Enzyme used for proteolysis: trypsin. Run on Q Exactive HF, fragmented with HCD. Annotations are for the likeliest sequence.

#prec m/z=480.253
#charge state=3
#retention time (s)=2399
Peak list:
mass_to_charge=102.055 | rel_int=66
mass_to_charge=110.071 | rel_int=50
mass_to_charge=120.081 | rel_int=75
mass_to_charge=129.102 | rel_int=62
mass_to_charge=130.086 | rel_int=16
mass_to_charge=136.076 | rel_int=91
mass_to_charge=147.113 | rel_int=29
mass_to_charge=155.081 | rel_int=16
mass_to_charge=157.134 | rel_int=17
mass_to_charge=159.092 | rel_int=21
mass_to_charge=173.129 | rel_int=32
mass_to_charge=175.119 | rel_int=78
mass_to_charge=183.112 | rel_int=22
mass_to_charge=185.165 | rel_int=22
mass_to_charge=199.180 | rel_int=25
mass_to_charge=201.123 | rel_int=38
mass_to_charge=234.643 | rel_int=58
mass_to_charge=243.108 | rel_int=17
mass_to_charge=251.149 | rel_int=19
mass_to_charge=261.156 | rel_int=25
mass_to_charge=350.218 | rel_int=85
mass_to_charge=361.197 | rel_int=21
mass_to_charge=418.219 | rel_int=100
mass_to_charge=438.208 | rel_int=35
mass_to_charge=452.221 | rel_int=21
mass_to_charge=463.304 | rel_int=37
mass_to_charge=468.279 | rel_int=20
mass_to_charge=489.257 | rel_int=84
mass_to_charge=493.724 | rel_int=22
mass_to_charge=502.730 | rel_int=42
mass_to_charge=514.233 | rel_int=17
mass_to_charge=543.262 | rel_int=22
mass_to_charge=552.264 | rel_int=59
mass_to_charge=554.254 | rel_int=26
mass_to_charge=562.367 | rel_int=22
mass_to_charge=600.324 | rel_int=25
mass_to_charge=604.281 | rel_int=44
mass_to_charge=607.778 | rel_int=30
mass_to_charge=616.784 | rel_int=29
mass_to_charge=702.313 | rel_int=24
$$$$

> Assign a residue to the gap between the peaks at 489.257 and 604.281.
The peaks are 115.024 apart, matching aspartate (D) with residue mass 115.027.

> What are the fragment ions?
y1 (175.119) | y2 (361.197) | y3 (418.219) | y4 (489.257) | y5 (604.281) | b3 (350.218) | b4 (463.304) | b5 (562.367) | a2 (185.165) | E immonium (102.055) | H immonium (110.071) | W immonium (159.092)

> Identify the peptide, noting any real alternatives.
LVHIVEGSDAGWR (confidence 99%)